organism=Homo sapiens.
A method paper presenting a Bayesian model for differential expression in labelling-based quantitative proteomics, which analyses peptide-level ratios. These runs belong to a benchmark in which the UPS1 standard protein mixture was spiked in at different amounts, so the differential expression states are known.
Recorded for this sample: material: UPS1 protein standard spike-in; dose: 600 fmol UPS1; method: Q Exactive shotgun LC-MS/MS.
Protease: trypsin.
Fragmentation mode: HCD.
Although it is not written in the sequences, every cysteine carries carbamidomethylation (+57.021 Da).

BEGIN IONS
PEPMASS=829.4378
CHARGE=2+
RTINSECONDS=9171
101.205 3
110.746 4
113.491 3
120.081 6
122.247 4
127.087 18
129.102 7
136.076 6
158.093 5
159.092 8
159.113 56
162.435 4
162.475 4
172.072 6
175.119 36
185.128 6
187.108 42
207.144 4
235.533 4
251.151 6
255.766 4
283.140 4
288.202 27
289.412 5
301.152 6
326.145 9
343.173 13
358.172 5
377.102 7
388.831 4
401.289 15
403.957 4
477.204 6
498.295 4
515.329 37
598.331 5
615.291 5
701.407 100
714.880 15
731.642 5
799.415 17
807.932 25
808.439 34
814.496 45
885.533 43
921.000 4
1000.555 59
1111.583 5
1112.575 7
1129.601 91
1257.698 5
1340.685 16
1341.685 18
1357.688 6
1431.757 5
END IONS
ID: [+43.0058]-SVNGKEDAIWNLLR
P(correct): 0.55
Not ruled out: SVNGK[+43.0058]EDAIWNLLR (0.45)
Fragment ions, taking the likeliest candidate:
y1: 175.119
y2: 288.202
y3: 401.289
y4: 515.329
y5: 701.407
y6: 814.496
y7: 885.533
y8: 1000.555
y9: 1129.601
y10: 1257.698
y12^2+: 714.880
y1-NH3: 158.093
y4-NH3: 498.295
y9-H2O: 1111.583
y9-NH3: 1112.575
b3-H2O: 326.145
internal NG: 172.072
internal AI: 185.128
W immonium: 159.092